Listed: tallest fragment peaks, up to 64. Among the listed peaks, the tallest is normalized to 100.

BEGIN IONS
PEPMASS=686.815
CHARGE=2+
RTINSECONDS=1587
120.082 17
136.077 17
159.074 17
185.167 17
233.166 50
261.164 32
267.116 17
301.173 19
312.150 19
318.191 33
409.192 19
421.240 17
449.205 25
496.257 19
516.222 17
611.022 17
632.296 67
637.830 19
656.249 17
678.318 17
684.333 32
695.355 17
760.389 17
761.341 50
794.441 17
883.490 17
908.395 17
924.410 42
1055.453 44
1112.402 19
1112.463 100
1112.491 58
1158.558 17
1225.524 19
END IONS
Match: FLGMYEEQAER (prob. 0.99)
Mods: none
Bond coverage: 5 of 10
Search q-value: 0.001
Residues whose order the peaks leave open: F1-L2, E7-R11
Assigned peaks: y9 = 1112.46; y5 = 632.30; a2 = 233.17; y6 = 761.34; y8 = 1055.45; y7 = 924.41; b2 = 261.16; Imm-F = 120.08; Imm-Y = 136.08

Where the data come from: Derived from Opisthorchis viverrini. Sample conditions: material: 120k extracellular vesicles from adult worm excretory/secretory products; medium: RPMI 1640 with 1% glucose; extract: surface peptides (trypsin shaving). The proteins were cleaved with trypsin. Instrument: TripleTOF 6600.